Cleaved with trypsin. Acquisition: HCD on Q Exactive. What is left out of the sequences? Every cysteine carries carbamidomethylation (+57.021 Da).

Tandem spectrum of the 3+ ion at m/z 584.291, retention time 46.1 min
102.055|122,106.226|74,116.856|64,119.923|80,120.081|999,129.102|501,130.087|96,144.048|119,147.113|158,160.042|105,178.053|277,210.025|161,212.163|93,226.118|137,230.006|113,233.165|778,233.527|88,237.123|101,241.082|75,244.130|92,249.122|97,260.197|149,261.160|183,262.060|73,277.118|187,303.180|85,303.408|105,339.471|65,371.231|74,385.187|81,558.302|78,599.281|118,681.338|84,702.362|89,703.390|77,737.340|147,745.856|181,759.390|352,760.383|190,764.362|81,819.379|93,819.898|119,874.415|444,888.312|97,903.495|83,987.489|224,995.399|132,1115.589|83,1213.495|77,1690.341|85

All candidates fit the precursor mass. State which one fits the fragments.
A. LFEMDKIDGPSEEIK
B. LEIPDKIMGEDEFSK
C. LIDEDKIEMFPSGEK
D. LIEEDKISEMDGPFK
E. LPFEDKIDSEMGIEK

A: LFEMDKIDGPSEEIK. A count of matched b and y ions gives 12 for A, 2 for B, 2 for C, 2 for D and 2 for E.

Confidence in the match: high
Fragment assignments: immonium E (102.055), immonium F (120.081), y1-H2O (129.102), y1-NH3 (130.087), y1 (147.113), a2 (233.165), internal-DK (244.130), internal-FE-CO (249.122), y2 (260.197), b2 (261.160), internal-FE (277.118), y3-H2O (371.231), y10++ (558.302), y12++ (681.338), y6 (702.362), b13-H2O++ (737.340), y13++ (745.856), y7 (759.390), b6 (764.362), y8 (874.415), y9 (987.489), y10 (1115.589)